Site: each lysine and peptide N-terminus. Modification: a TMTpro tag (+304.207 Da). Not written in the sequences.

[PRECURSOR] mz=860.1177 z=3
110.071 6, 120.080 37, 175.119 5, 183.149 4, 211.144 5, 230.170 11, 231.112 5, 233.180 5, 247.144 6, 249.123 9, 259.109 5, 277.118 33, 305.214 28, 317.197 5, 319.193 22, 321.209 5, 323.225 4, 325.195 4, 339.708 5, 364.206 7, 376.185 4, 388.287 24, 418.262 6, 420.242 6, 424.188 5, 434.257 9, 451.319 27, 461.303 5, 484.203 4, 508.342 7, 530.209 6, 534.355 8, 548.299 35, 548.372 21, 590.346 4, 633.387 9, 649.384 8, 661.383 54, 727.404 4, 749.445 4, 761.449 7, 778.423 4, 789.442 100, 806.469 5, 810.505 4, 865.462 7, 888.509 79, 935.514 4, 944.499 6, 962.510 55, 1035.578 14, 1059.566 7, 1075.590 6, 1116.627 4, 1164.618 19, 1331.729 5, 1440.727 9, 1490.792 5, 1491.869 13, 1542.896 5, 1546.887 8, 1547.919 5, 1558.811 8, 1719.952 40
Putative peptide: ENLQVFEFQLSPEDM[+15.9949]K
Estimated confidence: 98%
PTMs: oxidation on M15 | Calculated mass: 2577.3282 Da | Share of listed intensity explained: 64% | Backbone bonds with an ion: 8 of 15 | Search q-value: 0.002 | From protein: Aldo-keto reductase family 1, member C12 (Akr1c12, Q91X42) | Residues: 279-294 | Stretches of unproven order: F8-M15
What each peak is: 451.319 (y1), 434.257 (b1), 548.299 (b2), 661.383 (b3), 789.442 (b4), 888.509 (b5), 1035.578 (b6), 1164.618 (b7), 534.355 (y2-CH4SO), 649.384 (y3-CH4SO), 778.423 (y4-CH4SO), 962.510 (y6-CH4SO), 1075.590 (y7-CH4SO), 633.387 (a3), 761.449 (a4), 247.144 (int. VF), 249.123 (int. FE-CO), 259.109 (int. FE-H2O), 277.118 (int. FE), 376.185 (int. VFE), 424.188 (int. FEF), 120.080 (immonium F), 305.214 (cleaved tag)

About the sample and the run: The sample under study is from Mus musculus. Tissue pulverised in liquid nitrogen; whole-tissue lysate in Laemmli buffer or low-soluble fraction after SDS/water washes; S-Trap trypsin digestion, TMT16plex labelling, high-pH RP fractionation; nano-LC C18 on Orbitrap Fusion Lumos, positive DDA. Experimental condition: strain: C57BL/6J; genotype: wild type; mixed in run: ages 6, 15, 24 and 30 months. The peptides result from digestion with trypsin. Run on Orbitrap Fusion Lumos.